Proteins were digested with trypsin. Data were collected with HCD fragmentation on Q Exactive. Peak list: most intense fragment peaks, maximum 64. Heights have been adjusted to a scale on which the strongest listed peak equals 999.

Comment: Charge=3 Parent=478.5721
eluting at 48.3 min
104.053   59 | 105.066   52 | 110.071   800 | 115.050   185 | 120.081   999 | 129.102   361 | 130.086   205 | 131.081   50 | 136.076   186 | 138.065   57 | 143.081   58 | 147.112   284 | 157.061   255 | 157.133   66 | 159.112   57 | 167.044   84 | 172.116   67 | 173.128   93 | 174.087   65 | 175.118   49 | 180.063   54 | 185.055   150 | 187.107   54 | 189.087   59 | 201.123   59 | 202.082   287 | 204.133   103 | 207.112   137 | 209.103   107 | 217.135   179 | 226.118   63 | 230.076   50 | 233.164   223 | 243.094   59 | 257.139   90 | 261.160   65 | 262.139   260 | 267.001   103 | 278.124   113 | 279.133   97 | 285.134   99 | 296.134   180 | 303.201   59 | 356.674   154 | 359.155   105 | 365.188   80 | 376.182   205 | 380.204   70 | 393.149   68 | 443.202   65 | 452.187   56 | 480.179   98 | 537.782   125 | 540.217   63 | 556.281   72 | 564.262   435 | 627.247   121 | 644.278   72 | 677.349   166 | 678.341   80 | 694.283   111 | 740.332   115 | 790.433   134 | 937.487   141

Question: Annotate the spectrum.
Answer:
- 147.112: y1 +K
- 262.139: y2 +D
- 376.182: y3 +N
- 564.262: y5 +ST
- 677.349: y6 +L
- 790.433: y7 +L
- 537.782: y9^2 +HF
- 202.082: b2 +SN
- 644.278: b6
- 129.102: y1-18
- 130.086: y1-17
- 359.155: y3-17
- 185.055: b2-17
- 480.179: b5-17
- 627.247: b6-17
- 740.332: b7-17
- 174.087: a2
- 173.128: internal LS-28
- 189.087: internal ST
- 201.123: internal LS
- 209.103: internal AH
- 230.076: internal ND
- 233.164: internal FL-28
- 257.139: internal HF-28
- 261.160: internal FL
- 278.124: internal SAH-18
- 285.134: internal HF
- 296.134: internal SAH
- 443.202: internal SAHF
- 110.071: imm(H)
- 120.081: imm(F)

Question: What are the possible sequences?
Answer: SNSAHFLLSTNDK 0.99